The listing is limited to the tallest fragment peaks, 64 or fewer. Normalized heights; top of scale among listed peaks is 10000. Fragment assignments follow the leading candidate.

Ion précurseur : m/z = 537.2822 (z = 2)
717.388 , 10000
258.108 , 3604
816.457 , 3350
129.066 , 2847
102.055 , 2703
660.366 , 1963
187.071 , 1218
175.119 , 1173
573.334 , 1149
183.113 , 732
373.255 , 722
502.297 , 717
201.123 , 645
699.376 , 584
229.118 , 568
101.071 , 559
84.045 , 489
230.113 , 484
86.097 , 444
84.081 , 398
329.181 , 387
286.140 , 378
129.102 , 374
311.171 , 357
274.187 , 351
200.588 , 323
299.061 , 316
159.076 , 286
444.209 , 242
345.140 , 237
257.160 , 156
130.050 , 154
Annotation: 175.119 = y1 +R | 274.187 = y2 +V | 373.255 = y3 +V | 502.297 = y4 +E | 573.334 = y5 +A | 660.366 = y6 +S | 717.388 = y7 +G | 816.457 = y8 +V | 129.066 = b2 +AG | 258.108 = b3 +E | 257.160 = y2-17 | 699.376 = y7-18 | 101.071 = a2 | 230.113 = a3 | 159.076 = int(SA) | 187.071 = int(GE) | 201.123 = int(EV-28) | 229.118 = int(EV) | 286.140 = int(GEV) | 345.140 = int(GSAE) | 84.045 = imm E-18 | 102.055 = imm E
Peptide: AGEVGSAEVVR
Match probability: 0.99
Lower-ranked matches: none
Molecular formula: C44H76N14O17
Calculated monoisotopic mass: 1072.5513 Da
Explained intensity: 90%
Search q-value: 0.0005
Organism: Rattus norvegicus
Observed mass: 1072.550 Da

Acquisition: This one is from Rattus norvegicus. Recorded for this sample: method: nanoLC-MS/MS, data-dependent acquisition, label-free. Proteolysis: trypsin.